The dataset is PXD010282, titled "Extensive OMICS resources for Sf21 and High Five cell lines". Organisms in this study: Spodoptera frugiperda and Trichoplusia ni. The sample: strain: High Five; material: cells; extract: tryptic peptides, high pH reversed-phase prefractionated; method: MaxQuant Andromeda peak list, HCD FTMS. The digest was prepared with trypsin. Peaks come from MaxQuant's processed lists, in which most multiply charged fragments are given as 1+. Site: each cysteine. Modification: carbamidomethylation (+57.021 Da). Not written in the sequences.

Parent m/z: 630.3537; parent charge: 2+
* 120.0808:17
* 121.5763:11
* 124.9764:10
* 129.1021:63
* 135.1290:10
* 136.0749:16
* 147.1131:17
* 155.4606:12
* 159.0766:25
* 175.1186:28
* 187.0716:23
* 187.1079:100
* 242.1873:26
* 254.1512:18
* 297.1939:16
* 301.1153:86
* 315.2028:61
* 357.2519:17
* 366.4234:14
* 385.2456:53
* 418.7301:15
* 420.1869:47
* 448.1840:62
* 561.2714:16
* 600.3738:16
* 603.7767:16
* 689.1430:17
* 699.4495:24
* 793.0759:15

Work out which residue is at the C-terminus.
The residue is alanine (A).

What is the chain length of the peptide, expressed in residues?
Residue count: 12.

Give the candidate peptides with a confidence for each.
DANFIVTAIKPA
Est. probability: 99%
Not ruled out: n/a

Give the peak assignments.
[(187.1079, "y2"), (315.2028, "y3"), (600.3738, "y6"), (699.4495, "y7"), (187.0716, "b2"), (301.1153, "b3"), (448.1840, "b4"), (561.2714, "b5"), (297.1939, "y3-18"), (159.0766, "a2"), (420.1869, "a4"), (242.1873, "int(IK)"), (385.2456, "int(IVTA)"), (120.0808, "immonium F")]

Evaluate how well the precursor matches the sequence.
The error is +0.6 ppm, given a calculated m/z of 630.3533.

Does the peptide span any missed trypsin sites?
None.

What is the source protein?
Ice-structuring glycoprotein-like isoform X1 (LOC113507722, A0A7E5WZZ1, Trichoplusia ni), residues 101 to 112.